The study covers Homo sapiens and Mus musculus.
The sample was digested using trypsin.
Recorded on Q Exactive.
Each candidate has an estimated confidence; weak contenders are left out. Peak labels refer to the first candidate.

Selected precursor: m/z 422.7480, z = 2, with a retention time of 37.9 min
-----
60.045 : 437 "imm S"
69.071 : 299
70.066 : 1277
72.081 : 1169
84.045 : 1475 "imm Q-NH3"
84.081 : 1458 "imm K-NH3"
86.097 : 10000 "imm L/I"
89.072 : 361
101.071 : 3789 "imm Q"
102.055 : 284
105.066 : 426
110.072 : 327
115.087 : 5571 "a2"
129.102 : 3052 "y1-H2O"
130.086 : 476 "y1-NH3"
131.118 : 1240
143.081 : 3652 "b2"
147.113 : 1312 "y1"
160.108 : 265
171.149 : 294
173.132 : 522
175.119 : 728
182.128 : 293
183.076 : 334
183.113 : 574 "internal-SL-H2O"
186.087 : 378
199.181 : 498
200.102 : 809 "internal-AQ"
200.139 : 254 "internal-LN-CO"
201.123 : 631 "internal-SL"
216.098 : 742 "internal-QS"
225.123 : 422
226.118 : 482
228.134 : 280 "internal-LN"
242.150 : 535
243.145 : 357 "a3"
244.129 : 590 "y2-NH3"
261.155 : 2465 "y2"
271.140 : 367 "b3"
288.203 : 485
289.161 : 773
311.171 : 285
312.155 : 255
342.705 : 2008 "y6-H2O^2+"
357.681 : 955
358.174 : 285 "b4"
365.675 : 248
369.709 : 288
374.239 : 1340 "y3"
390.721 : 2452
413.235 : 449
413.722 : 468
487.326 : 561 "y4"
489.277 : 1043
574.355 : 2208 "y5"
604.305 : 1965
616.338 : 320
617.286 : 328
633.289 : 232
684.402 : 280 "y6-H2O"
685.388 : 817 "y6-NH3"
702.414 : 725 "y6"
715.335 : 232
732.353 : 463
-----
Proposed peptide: AAQSLLNK (0.99)
PTMs: none; Chemical formula: C36H65N11O12; Calculated monoisotopic mass: 843.4814 Da; Precursor error: +0.0 ppm; Matched intensity: 69%; Backbone bonds with an ion: 6 of 7; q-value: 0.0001; Neutral mass: 843.481 Da; Order not shown by the fragments: none